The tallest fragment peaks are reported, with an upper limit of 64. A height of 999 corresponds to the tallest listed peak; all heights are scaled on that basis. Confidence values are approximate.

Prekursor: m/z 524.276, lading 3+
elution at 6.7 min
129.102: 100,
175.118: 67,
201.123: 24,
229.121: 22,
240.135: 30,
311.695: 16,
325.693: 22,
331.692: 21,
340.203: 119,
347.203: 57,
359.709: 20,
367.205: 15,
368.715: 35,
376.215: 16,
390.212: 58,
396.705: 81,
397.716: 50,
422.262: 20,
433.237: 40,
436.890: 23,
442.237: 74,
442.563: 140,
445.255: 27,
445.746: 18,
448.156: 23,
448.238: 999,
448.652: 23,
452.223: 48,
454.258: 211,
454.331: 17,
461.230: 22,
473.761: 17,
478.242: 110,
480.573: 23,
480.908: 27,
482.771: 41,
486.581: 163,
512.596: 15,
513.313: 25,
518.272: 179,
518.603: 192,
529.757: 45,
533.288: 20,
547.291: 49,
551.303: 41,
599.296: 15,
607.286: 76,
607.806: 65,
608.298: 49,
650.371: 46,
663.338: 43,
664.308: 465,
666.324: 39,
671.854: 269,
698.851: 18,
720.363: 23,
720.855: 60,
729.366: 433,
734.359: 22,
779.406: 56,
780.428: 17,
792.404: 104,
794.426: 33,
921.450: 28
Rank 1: IDKRHEKGEMTAR
Match probability: 99%
Next best: none
PTMs: none; Calculated mass: 1569.8046 Da; Matched intensity: 81%; Bond coverage: 12 of 12; Taxon: Akkermansia muciniphila; Precursor neutral mass: 1569.806 Da
Peak labels:
175.118	y1
201.123	a2
229.121	b2
325.693	b5(2+)
347.203	y3
390.212	b6(2+)
396.705	y7(2+)
422.262	int KRH
445.255	b7-H2O(2+)
445.746	b7-NH3(2+)
448.238	y11(3+)
452.223	y8-H2O(2+)
454.258	b7(2+)
461.230	y8(2+)
473.761	b8-H2O(2+)
478.242	y4
482.771	b8(2+)
486.581	y12(3+)
513.313	b4
518.272	p-H2O(3+)
518.603	p-NH3(3+)
529.757	y9(2+)
547.291	b9(2+)
551.303	int KRHE
599.296	y10-NH3(2+)
607.286	y5
607.806	y10(2+)
650.371	b5
663.338	b11(2+)
664.308	y6
671.854	y11(2+)
698.851	b12(2+)
720.363	y12-H2O(2+)
720.855	y12-NH3(2+)
729.366	y12(2+)
779.406	b6
792.404	y7
921.450	y8

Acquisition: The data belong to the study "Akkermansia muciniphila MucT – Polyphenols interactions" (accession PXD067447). The sample derives from Akkermansia muciniphila ATCC BAA-835. Experimental condition: strain: MucT (ATCC BAA-835); material: cells; medium: basal medium; treatment: vehicle control; time: 21 h. enzyme=trypsin. Spectra were recorded on Orbitrap Exploris 480 using HCD fragmentation.